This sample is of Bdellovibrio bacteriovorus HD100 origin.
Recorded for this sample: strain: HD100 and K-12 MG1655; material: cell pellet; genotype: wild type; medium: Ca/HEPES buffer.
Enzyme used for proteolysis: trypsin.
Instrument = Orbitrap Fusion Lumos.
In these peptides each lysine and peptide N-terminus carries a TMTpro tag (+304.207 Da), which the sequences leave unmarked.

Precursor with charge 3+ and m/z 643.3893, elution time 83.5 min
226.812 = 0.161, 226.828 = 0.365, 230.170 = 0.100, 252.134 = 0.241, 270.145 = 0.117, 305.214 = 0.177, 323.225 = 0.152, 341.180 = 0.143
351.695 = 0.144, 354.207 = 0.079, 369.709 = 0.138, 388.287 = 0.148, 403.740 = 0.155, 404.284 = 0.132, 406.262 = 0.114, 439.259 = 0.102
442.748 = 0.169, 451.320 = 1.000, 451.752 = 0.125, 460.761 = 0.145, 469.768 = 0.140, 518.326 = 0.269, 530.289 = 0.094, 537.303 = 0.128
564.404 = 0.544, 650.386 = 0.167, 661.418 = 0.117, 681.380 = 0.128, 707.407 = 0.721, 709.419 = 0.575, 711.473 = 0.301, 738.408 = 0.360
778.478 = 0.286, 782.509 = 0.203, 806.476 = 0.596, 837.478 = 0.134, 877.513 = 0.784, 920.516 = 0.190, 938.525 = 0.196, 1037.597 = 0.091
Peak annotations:
451.320,y1+ +K
564.404,y2+ +I
711.473,y3+ +F
782.509,y4+ +A
406.262,b1+ +T
537.303,b2+ +M
650.386,b3+ +I
707.407,b4+ +G
806.476,b5+ +V
877.513,b6+ +A
778.478,a5+
252.134,int APT-H2O
270.145,int APT
341.180,int APTA
305.214,tag ion
Possible peptides:
1) TMIGVAPTAAFIK (very strong)
Precursor error: -0.1 ppm | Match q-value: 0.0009 | From protein: FHA domain-containing protein (Bd0474, Q6MQJ2) | Location: 133-145 | Organism: Bdellovibrio bacteriovorus